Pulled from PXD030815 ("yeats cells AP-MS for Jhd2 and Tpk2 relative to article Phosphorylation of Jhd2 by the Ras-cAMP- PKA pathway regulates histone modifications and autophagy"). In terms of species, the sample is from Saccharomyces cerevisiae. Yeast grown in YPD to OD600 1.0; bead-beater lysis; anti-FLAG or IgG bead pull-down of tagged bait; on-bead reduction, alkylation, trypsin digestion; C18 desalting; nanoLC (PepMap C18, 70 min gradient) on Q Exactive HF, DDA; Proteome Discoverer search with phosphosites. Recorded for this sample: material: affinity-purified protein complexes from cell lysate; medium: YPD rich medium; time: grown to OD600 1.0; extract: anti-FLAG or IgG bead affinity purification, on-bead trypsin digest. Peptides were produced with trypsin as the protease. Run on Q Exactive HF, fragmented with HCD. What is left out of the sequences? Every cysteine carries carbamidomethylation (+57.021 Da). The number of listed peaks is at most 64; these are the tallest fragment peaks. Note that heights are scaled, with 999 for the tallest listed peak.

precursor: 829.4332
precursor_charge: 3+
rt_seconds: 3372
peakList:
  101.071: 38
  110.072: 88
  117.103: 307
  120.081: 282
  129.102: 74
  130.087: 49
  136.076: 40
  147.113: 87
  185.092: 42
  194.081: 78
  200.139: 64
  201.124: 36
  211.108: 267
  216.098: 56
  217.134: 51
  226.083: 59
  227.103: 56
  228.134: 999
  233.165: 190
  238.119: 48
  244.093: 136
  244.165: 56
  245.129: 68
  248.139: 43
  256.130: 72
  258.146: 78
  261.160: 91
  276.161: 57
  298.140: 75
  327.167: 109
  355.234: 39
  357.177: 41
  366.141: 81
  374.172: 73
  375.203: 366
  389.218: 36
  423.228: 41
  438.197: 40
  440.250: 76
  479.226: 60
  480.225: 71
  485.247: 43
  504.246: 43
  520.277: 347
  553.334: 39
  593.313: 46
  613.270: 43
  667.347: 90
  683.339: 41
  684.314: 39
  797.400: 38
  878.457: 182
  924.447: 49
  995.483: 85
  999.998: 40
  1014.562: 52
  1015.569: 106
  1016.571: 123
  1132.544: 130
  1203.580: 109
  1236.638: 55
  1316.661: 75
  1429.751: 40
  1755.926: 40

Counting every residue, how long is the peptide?
Number of residues: 22.

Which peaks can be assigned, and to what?
147.113 is y1 | 423.228 is y3 | 520.277 is y4 | 667.347 is y5 | 924.447 is y7 | 995.483 is y8 | 1132.544 is y9 | 1203.580 is y10 | 1316.661 is y11 | 1429.751 is y12 | 878.457 is y16++ | 999.998 is y18++ | 228.134 is b2 | 375.203 is b3 | 129.102 is y1-H2O | 130.087 is y1-NH3 | 258.146 is y2-H2O | 211.108 is b2-NH3 | 200.139 is a2 | 185.092 is PS internal | 216.098 is NE-CO internal | 217.134 is FP-CO internal | 226.083 is NE-H2O internal | 227.103 is EP internal | 233.165 is FI-CO internal | 238.119 is PSA-H2O internal | 244.093 is NE internal | 245.129 is FP internal | 256.130 is PSA internal | 261.160 is FI internal | 327.167 is PSAA internal | 357.177 is INE internal | 374.172 is PFE internal | 389.218 is QFI internal | 440.250 is PSAAL internal | 504.246 is FINE internal | 553.334 is PSAALL internal | 101.071 is imm(Q) | 110.072 is imm(H) | 120.081 is imm(F)

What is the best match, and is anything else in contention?
VQFINEPSAALLAHAEQFPFEK (strong, 90%)

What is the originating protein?
Ribosome-associated complex subunit SSZ1 (SSZ1, P38788), residues 169 to 190.